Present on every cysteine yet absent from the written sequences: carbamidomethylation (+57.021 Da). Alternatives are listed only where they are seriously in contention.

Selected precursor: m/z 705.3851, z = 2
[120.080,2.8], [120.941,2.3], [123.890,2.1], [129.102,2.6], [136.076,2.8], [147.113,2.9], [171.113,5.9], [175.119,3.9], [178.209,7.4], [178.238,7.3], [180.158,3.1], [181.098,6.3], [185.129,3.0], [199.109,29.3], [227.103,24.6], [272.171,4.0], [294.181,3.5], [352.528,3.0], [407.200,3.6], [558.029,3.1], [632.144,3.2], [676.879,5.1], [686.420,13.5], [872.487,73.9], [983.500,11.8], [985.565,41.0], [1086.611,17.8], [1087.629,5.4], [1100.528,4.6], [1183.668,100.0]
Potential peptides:
* PEPTIGEGEVLIR | 99%
Mods: none; Error: -0.4 ppm; Share of listed intensity explained: 78%; Bond coverage: 6 of 12; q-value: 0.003
Identified fragments: 1183.668 [y11]; 872.487 [y8]; 985.565 [y9]; 199.109 [a2]; 227.103 [b2]; 1086.611 [y10]; 686.420 [y6]; 171.113 [int IG]; 175.119 [y1]

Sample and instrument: The study's record names Spodoptera frugiperda and Trichoplusia ni. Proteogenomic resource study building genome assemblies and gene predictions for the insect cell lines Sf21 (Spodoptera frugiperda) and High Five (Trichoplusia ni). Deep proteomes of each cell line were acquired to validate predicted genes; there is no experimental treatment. Experimental condition: strain: High Five; material: cells; extract: tryptic peptides, high pH reversed-phase prefractionated; method: MaxQuant Andromeda peak list, HCD FTMS. Cleaved with trypsin. These are deconvoluted peaks, so an ion of higher charge, the precursor included, can appear at its 1+ m/z.